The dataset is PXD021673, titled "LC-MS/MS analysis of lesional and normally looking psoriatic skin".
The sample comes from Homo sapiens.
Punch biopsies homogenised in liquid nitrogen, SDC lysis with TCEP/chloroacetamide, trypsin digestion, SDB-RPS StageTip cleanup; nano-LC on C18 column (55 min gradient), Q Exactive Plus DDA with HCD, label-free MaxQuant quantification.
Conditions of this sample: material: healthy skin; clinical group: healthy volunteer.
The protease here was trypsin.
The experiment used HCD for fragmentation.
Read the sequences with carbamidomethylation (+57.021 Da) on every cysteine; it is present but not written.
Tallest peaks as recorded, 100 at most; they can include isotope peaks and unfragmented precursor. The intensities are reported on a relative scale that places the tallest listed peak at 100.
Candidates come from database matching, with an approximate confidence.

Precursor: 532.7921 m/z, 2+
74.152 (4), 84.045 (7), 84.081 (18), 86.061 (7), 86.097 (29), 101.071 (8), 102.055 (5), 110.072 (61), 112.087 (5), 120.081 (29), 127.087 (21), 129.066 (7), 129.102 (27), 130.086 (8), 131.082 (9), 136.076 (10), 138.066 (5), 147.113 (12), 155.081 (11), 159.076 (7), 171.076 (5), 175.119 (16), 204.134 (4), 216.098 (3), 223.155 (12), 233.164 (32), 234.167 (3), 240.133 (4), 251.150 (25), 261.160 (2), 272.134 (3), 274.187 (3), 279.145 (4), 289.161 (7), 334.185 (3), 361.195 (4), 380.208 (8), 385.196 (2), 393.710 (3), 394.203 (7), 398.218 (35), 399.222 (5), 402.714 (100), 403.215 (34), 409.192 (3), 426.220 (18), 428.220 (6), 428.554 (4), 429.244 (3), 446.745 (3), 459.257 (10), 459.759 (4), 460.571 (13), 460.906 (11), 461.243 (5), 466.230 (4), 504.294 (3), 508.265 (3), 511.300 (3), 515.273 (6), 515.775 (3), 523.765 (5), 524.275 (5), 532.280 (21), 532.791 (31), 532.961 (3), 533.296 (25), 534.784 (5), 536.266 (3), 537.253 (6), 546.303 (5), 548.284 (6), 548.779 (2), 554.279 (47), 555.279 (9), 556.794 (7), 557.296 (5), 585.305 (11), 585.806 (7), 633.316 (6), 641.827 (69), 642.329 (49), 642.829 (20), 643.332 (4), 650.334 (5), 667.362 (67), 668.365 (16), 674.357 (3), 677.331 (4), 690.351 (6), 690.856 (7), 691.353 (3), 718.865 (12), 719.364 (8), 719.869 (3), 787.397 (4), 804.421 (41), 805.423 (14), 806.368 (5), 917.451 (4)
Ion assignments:
175.119	y1 +R
289.161	y2 +N
426.220	y3 +H
554.279	y4 +Q
667.362	y5 +L
334.185	y5^2
804.421	y6 +H
402.714	y6^2
459.257	y7^2 +I
261.160	b2 +FI
398.218	b3 +H
511.300	b4 +L
272.134	y2-NH3
409.192	y3-NH3
536.266	y4-H2O
537.253	y4-NH3
650.334	y5-NH3
787.397	y6-NH3
394.203	y6-NH3^2
380.208	b3-H2O
233.164	a2
524.275	p-NH3^2
532.791	p^2
223.155	internal-IH-CO
251.150	internal-IH
84.045	Q-NH3 immonium
86.097	L/I immonium
101.071	Q immonium
110.072	H immonium
112.087	R-NH3 immonium
120.081	F immonium
234.167	a2 13C
399.222	b3 13C
403.215	y6^2 13C
459.759	y7^2 13C
533.296	p^2 13C
555.279	y4 13C
668.365	y5 13C
805.423	y6 13C
Proposed peptides:
- FIHLQHNR 99%
Chemical formula: C48H73N17O11
Error: +2.0 ppm
Share of listed intensity explained: 59%
Bonds covered: 7 of 7
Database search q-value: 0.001
Protein match: Lumican (LUM, P51884)
Protein's organism: Homo sapiens
Specificity: one end was not made by the enzyme
Residues whose order the peaks leave open: none